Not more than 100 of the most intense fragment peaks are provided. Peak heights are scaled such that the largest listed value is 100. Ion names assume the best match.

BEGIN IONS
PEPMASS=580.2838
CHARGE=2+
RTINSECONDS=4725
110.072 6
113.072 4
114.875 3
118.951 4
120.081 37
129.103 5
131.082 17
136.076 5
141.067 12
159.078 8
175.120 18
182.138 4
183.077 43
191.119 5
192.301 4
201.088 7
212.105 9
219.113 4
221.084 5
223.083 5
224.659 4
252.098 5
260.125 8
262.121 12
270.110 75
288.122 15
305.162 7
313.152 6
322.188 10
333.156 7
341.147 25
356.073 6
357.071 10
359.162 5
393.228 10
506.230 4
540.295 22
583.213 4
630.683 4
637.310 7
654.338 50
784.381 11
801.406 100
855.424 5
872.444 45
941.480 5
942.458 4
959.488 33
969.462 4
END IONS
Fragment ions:
| m/z | ion |
|---|---|
| 120.081 | Imm-F |
| 131.082 | internal-AS-CO |
| 141.067 | internal-AS-H2O |
| 159.078 | internal-AS |
| 175.120 | y1 |
| 183.077 | b2-H2O |
| 191.119 | internal-AF-CO |
| 201.088 | b2 |
| 219.113 | internal-AF |
| 260.125 | a3 |
| 262.121 | internal-FN |
| 270.110 | b3-H2O |
| 288.122 | b3 |
| 305.162 | y2-NH3 |
| 322.188 | y2 |
| 333.156 | internal-AFN |
| 341.147 | b4-H2O |
| 359.162 | b4 |
| 393.228 | y3 |
| 506.230 | b5 |
| 540.295 | y4 |
| 637.310 | y5-NH3 |
| 654.338 | y5 |
| 784.381 | y6-NH3 |
| 801.406 | y6 |
| 855.424 | y7-NH3 |
| 872.444 | y7 |
| 941.480 | y8-H2O |
| 942.458 | y8-NH3 |
| 959.488 | y8 |
Peptide: (ac)-SASAFNFAFR
Assignment confidence: 99%
PTMs: acetylation on the N-terminus; Formula: C54H74N14O15; Calculated monoisotopic mass: 1158.5458 Da; Error: +6.2 ppm; Precursor neutral mass: 1158.553 Da; Order not shown by the fragments: S1-A2

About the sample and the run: Origin (species): Saccharomyces cerevisiae. Experimental condition: material: mitochondria; genotype: fmp40 deletion; method: Orbitrap Exploris 480, DDA positive mode. Proteolysis was carried out with trypsin. Fragmentation was carried out by HCD.